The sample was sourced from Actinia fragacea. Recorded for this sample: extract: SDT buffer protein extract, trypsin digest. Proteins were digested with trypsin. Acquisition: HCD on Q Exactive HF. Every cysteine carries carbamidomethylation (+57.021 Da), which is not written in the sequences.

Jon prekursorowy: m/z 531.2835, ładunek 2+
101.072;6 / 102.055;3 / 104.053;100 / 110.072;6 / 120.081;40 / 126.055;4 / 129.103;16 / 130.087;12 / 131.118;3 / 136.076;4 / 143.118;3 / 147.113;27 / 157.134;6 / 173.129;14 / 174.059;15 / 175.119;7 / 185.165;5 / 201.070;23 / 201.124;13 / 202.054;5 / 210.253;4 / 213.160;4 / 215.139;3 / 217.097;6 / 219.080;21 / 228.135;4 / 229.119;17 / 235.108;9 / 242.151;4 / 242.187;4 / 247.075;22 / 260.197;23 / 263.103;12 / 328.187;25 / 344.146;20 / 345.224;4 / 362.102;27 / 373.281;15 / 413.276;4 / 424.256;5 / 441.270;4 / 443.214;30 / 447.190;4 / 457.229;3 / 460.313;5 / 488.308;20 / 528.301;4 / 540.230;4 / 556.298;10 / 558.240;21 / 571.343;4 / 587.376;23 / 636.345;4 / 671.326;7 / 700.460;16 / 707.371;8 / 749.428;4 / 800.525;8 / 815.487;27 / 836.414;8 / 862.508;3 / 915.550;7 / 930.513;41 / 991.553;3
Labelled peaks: y1 (147.113) | y2 (260.197) | y3 (373.281) | y4 (488.308) | y5 (587.376) | y6 (700.460) | y7 (815.487) | y8 (930.513) | b2 (247.075) | b3 (362.102) | y1-H2O (129.103) | y1-NH3 (130.087) | y2-H2O (242.187) | a2 (219.080) | internal-LV-CO (185.165) | internal-DL-CO (201.124) | internal-LV (213.160) | internal-DL (229.119) | internal-DLV (328.187) | internal-DDL (344.146) | internal-LVDI (441.270) | internal-DDLV (443.214) | immonium M (104.053)
Sequence: MDDLVDILK
Posterior probability: 99%
Protein: T-complex protein 1 subunit gamma (LOC116306122, A0A6P8IY04); Neutral mass: 1060.552 Da; Termini: one end was not made by the enzyme; Stretches of unproven order: none